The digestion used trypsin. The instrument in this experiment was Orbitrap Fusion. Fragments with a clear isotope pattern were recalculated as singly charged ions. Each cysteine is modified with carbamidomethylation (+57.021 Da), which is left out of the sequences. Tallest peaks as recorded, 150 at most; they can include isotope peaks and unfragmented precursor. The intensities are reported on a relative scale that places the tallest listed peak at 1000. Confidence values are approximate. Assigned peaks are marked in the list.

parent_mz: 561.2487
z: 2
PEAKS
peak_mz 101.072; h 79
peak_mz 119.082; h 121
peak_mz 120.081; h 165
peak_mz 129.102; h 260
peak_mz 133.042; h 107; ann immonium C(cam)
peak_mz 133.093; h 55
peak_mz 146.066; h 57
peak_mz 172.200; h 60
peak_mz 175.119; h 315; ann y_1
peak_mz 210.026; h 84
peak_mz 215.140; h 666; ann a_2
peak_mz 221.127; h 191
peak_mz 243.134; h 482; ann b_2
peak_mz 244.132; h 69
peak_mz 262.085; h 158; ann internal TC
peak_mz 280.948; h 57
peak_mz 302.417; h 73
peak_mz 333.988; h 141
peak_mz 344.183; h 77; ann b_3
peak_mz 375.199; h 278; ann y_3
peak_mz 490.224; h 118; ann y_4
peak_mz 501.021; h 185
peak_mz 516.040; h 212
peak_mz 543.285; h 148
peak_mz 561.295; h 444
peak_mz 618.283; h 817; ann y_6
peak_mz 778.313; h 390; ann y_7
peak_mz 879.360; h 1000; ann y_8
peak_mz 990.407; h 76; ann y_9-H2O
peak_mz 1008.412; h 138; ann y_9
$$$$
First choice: IETCGADAER [almost certain]
Elemental formula: C43H72N14O19S | Error: +0.9 ppm | Backbone bonds with an ion: 7 of 9 | Observed mass: 1120.483 Da | Stretches of unproven order: G5-A6, A8-E9